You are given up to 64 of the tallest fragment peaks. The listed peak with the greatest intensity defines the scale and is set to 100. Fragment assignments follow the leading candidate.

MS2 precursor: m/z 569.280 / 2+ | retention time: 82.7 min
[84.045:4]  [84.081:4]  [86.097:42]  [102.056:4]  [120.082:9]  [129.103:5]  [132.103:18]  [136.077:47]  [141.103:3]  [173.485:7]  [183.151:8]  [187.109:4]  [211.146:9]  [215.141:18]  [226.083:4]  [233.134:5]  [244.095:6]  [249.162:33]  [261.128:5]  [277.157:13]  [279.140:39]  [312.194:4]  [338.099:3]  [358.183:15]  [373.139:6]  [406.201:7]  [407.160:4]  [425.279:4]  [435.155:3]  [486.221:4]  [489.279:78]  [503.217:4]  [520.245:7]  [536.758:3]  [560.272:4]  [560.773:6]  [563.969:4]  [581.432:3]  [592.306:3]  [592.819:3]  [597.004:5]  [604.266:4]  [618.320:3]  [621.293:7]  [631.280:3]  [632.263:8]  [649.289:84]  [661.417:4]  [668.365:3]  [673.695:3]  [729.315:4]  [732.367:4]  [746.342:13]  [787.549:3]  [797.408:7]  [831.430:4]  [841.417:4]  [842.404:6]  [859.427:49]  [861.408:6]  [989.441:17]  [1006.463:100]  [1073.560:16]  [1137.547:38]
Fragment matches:
132.103,y(1) +L
279.140,y(2) +M(ox)
489.279,y(4) +PL
618.320,y(5) +E
732.367,y(6) +N
861.408,y(7) +E
277.157,b(2) +YL
406.201,b(3) +E
520.245,b(4) +N
649.289,b(5) +E
746.342,b(6) +P
859.427,b(7) +L
1006.463,b(8) +M(ox)
215.141,y(2)-64
261.128,y(2)-18
425.279,y(4)-64
668.365,y(6)-64
797.408,y(7)-64
503.217,b(4)-17
631.280,b(5)-18
632.263,b(5)-17
729.315,b(6)-17
841.417,b(7)-18
842.404,b(7)-17
989.441,b(8)-17
249.162,a(2)
621.293,a(5)
831.430,a(7)
560.272,p-18(2+)
560.773,p-17(2+)
183.151,int PL-28
211.146,int PL
226.083,int EN-18
244.095,int EN
358.183,int PLM(ox)
373.139,int ENE
486.221,int LENE
84.045,immonium E-18
86.097,immonium L/I
102.056,immonium E
136.077,immonium Y
Peptide call: YLENEPLM(ox)L
How sure: secure, 99%
Elemental formula: C51H80N10O17S
Share of listed intensity explained: 83%
Stretches of unproven order: Y1-L2

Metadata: Derived from Homo sapiens. Sample details: run type: fraction series; strain: SK-N-MC expressing HLA-A*02:01; material: cells; health: Ewing sarcoma; treatment: untreated; extract: HLA class I peptides (bb7.2 immunoprecipitation); fraction: 9. Protease treatment was omitted before the peptides were measured. The instrument in this experiment was Orbitrap Fusion.